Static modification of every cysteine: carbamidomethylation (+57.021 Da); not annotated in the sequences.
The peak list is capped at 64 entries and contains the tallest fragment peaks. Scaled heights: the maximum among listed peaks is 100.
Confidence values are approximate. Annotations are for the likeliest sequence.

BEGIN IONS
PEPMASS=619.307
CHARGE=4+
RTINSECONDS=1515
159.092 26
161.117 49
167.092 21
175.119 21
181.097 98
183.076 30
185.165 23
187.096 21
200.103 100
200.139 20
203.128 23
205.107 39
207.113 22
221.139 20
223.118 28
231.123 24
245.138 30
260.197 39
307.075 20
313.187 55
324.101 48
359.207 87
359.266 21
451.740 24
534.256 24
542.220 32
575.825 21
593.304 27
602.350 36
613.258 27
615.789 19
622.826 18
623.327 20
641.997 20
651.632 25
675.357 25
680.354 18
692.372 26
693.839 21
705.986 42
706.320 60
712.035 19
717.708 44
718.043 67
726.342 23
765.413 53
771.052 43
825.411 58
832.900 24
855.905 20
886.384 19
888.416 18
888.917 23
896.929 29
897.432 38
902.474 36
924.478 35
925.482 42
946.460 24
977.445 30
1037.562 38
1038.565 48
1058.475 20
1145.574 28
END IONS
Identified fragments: 260.20 [y2], 359.27 [y3], 602.35 [y5], 765.41 [y6], 902.47 [y7], 451.74 [y7++], 1145.57 [y9], 622.83 [y10++], 642.00 [y16+++], 717.71 [y18+++], 771.05 [y19+++], 324.10 [b2], 615.79 [b10++], 693.84 [b12++], 1058.48 [b17++], 705.99 [b17+++], 946.46 [b8-H2O], 825.41 [precursor+++], 159.09 [immonium W], 623.33 [y10++ iso1], 706.32 [b17+++ iso1], 718.04 [y18+++ iso1]
Putative IDs: {"YCQVGRLSHEVGWHYQDVIK": "secure"}
Intensity explained: 36% | Organism: Drosophila melanogaster | Neutral mass: 2473.199 Da | Order taken from the database: Q3-V4, G5-E10, Q16-D17, I19-K20

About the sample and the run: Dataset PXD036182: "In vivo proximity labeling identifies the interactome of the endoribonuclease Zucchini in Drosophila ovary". The origin of the sample is Drosophila melanogaster. Conditions of this sample: material: ovary; genotype: transgenic Zucchini-TurboID; treatment: bait: Zucchini-TurboID; extract: streptavidin-enriched biotinylated peptides. Proteins were proteolysed with trypsin. Setup: Orbitrap Eclipse, HCD.